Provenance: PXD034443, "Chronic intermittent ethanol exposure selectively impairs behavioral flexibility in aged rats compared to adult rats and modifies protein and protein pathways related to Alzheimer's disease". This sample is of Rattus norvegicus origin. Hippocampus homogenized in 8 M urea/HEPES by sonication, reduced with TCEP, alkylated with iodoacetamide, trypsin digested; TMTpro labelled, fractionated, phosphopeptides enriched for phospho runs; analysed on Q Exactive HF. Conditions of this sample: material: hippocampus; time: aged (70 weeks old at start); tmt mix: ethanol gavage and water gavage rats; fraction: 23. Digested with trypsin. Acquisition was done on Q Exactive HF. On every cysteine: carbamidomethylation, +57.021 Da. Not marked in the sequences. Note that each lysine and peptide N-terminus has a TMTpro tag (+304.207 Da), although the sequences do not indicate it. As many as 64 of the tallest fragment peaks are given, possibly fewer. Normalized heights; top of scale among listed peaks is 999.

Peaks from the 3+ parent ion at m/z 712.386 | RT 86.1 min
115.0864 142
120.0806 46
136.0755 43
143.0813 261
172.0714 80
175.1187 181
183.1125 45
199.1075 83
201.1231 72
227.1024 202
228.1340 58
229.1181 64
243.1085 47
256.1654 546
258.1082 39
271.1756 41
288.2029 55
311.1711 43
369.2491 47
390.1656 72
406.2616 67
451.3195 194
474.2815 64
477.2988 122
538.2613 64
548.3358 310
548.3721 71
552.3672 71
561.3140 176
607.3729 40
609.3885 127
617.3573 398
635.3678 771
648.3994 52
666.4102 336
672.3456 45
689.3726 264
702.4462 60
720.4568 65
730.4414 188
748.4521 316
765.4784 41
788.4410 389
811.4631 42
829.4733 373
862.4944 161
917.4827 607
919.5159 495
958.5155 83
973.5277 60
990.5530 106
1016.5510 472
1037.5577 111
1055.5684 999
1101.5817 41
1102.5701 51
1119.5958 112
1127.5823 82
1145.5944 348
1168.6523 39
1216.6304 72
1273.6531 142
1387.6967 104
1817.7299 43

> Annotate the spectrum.
635.3678	b4+
917.4827	y7+
919.5159	b7+
1016.5510	y8+
617.3573	b4-H2O+
788.4410	y6+
1145.5944	y9+
748.4521	b5+
548.3358	b3+
689.3726	y5+
143.0813	int AA
730.4414	b5-H2O+
175.1187	y1+
561.3140	y4+
862.4944	b6+
1273.6531	y11+
115.0864	int AA-CO
477.2988	b2+
1119.5958	b9+
990.5530	b8+
1387.6967	y12+
1127.5823	y9-H2O+
172.0714	int NG
201.1231	int SI
1216.6304	y10+
406.2616	b1+
720.4568	a5+
229.1181	int EV
474.2815	y3+
973.5277	b8-NH3+
228.1340	int IN
288.2029	y2+
1102.5701	b9-NH3+
243.1085	int NGA
672.3456	y5-NH3+
183.1125	int SI-H2O
271.1756	y2-NH3+
1101.5817	b9-H2O+
607.3729	a4+
258.1082	int GAE

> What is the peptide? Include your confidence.
TAASINGAEVEVQSWLR [0.99]

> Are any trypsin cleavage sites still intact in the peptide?
None were missed.

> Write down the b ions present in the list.
b1, b2, b3, b4, b5, b6, b7, b8 and b9.